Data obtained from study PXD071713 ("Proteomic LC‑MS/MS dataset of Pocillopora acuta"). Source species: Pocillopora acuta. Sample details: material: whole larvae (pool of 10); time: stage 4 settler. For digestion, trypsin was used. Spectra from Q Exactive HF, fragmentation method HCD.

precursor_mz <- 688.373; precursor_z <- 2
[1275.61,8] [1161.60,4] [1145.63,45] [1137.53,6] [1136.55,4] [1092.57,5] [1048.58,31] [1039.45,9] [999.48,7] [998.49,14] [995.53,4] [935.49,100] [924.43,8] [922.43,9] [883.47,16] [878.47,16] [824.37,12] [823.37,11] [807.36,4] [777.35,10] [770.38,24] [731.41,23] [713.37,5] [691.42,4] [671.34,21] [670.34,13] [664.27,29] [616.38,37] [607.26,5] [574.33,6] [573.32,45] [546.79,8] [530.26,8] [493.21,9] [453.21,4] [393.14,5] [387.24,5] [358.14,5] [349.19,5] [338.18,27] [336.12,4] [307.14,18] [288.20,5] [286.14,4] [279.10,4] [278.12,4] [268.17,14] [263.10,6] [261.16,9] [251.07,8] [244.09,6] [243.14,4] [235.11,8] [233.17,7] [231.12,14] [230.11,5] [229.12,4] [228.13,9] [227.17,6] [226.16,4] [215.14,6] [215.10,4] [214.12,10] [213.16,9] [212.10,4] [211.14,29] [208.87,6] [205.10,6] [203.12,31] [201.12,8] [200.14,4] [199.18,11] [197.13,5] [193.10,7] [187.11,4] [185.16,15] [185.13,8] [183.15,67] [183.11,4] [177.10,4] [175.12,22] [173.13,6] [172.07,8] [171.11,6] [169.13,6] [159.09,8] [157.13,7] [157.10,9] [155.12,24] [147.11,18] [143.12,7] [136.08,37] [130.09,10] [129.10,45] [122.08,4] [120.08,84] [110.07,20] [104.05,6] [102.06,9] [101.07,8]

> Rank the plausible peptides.
VMPLGFDGTGIIR (99%)

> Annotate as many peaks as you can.
- immonium M, 104.05
- immonium F, 120.08
- y1, 175.12
- a2, 203.12
- b2, 231.12
- internal PLG, 268.17
- y2, 288.20
- internal PLGFD, 530.26
- y11++, 573.32
- y6, 616.38
- y7, 731.41
- y8, 878.47
- y9, 935.49
- y10, 1048.58
- y11, 1145.63
Looks chimeric with: GNFKDFNVVDFLGNGEC[+57.0215]K [z=3] - y1 147.11, b2 172.07, y2 307.14, y4 493.21, y5 607.26, y6 664.27, y7 777.35, b7 823.37, y9 1039.45